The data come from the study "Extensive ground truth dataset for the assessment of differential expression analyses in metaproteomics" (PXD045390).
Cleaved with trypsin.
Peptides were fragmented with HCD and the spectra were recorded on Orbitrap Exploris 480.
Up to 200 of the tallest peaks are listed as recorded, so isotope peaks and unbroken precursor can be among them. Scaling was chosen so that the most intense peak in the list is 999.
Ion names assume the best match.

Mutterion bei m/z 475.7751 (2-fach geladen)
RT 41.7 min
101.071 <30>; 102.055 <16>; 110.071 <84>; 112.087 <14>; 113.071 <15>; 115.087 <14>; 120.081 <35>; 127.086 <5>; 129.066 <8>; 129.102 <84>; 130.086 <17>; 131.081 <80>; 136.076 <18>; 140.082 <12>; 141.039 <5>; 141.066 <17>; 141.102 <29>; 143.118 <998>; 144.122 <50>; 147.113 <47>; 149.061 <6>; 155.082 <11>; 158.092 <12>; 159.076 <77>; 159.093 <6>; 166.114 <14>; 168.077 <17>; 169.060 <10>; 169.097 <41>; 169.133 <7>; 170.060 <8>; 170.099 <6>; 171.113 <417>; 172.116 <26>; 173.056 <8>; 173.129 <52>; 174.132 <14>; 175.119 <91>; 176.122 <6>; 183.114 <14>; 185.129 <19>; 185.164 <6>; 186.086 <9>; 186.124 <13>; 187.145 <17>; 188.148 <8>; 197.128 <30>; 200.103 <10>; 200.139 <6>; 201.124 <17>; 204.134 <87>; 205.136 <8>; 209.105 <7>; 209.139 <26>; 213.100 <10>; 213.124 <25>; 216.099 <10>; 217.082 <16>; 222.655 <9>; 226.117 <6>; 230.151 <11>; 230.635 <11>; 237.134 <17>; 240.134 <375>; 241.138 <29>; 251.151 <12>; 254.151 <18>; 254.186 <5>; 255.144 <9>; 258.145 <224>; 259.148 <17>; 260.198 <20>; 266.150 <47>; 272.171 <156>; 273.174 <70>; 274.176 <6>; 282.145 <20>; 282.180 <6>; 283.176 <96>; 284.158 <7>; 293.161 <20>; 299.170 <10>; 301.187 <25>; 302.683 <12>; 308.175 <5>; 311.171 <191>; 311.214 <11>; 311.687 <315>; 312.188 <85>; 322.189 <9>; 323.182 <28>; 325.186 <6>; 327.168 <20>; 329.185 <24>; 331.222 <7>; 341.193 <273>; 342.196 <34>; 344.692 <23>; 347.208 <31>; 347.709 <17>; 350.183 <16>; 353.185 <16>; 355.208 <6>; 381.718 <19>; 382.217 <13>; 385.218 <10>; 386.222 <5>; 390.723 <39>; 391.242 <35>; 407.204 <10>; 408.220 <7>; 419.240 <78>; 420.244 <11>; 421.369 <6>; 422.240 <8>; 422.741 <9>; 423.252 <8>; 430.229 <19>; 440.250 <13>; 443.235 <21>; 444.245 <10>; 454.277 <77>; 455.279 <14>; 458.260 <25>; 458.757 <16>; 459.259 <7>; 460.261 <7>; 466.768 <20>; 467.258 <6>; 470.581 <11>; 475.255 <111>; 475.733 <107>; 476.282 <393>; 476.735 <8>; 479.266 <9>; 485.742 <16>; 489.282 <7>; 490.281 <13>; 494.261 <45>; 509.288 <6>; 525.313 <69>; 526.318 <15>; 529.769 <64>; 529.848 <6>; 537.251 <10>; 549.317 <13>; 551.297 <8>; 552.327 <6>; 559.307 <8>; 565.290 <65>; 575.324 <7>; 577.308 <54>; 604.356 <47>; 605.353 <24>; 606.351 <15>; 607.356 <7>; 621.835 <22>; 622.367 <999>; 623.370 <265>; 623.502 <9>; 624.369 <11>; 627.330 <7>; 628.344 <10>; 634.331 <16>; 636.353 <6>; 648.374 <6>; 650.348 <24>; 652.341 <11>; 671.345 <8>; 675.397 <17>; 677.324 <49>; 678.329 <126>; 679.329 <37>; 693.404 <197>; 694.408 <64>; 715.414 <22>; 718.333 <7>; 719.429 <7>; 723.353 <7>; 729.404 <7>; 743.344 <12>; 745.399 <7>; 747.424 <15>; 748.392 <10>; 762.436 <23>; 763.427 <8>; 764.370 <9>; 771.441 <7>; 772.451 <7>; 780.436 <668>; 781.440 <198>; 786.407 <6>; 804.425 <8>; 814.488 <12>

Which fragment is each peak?
110.071 = Imm-H, 129.102 = y1-H2O+, 130.086 = y1-NH3+, 131.081 = int. SA-CO, 141.066 = int. SA-H2O, 141.102 = int. AP-CO, 143.118 = a2+, 144.122 = a2+ isotope, 147.113 = y1+, 159.076 = int. SA, 169.097 = int. AP, 170.099 = int. AP isotope, 171.113 = b2+, 172.116 = b2+ isotope, 173.129 = int. LS-CO, 174.132 = int. LS-CO isotope, 183.114 = int. LS-H2O, 185.129 = int. AI, 186.124 = y2-H2O+, 201.124 = int. LS, 204.134 = y2+, 205.136 = y2+ isotope, 230.151 = a3+, 240.134 = b3-H2O+, 241.138 = b3-H2O+ isotope, 251.151 = int. IH, 258.145 = b3+, 259.148 = b3+ isotope, 282.180 = int. PAI, 301.187 = a4+, 311.171 = b4-H2O+, 311.687 = y6++, 312.188 = y6++ isotope, 322.189 = int. AIH, 323.182 = y3-H2O+, 327.168 = int. SAPA, 329.185 = b4+, 341.193 = y3+, 342.196 = y3+ isotope, 347.208 = y7++, 347.709 = y7++ isotope, 381.718 = y8-H2O++, 382.217 = y8-H2O++ isotope, 390.723 = y8++, 408.220 = b5-H2O+, 419.240 = int. PAIH, 420.244 = int. PAIH isotope, 454.277 = y4+, 455.279 = y4+ isotope, 466.768 = precursor-H2O++, 467.258 = precursor-NH3++, 479.266 = b6-H2O+, 525.313 = y5+, 526.318 = y5+ isotope, 622.367 = y6+, 623.370 = y6+ isotope, 624.369 = y6+ 2nd isotope, 693.404 = y7+, 694.408 = y7+ isotope, 729.404 = b8-H2O+, 780.436 = y8+, 781.440 = y8+ isotope

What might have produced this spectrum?
  GLSAPAIHGK: 0.99

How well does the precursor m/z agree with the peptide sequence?
theoretical_mz=475.7745; error=+1.2 ppm.

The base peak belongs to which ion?
mz=622.367; ion=y6+; description=the last 6 residues (PAIHGK), charge 1+

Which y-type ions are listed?
y1, y2, y3, y4, y5, y6, y7 and y8.